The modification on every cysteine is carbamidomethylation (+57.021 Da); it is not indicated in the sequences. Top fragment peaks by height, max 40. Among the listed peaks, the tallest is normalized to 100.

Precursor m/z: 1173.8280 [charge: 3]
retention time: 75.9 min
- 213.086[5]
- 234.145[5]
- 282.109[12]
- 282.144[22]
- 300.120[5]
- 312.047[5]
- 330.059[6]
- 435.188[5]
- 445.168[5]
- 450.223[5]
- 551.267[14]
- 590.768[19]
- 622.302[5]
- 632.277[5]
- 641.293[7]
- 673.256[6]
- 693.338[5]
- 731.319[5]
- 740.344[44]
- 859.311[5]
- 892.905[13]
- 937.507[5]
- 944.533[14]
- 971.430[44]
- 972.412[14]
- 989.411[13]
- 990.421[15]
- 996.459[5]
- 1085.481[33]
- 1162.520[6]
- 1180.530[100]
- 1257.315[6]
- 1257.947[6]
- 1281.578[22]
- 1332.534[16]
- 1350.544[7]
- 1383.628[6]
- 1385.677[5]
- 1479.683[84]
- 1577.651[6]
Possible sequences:
  SNDSTEQNLSDGTPMPDSYPTTPSSTDAATSESK with an M+1 precursor, probability 35%
  SNDSTEQN(deam)LSDGTPMPDSYPTTPSSTDAATSESK, probability 20%
  SN(deam)DSTEQNLSDGTPMPDSYPTTPSSTDAATSESK, probability 20%
  SNDSTEQ(deam)NLSDGTPMPDSYPTTPSSTDAATSESK, probability 15%
Measured neutral mass: 3518.462 Da (M+1 peak)
Assignments, assuming the first: 1180.530 [y12], 1479.683 [y15], 971.430 [y19 2+], 740.344 [y15 2+], 1085.481 [y21 2+], 1281.578 [y13], 590.768 [y12 2+], 1332.534 [b13-NH3], 990.421 [b9 iso1], 551.267 [y5], 989.411 [b9], 282.109 [int(PDS-H2O)], 641.293 [y13 2+], 1577.651 [b15], 1162.520 [y12-H2O], 859.311 [b8-NH3], 996.459 [y10], 300.120 [int(PDS)], 234.145 [y2], 693.338 [y7], 622.302 [y6], 450.223 [y4], 213.086 [int(PD)]

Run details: Source species: Homo sapiens. The sample: material: cell lysate tryptic digest; method: 1D RP UHPLC-MS/MS, 180 min gradient. Enzyme: trypsin. The method of fragmentation was HCD.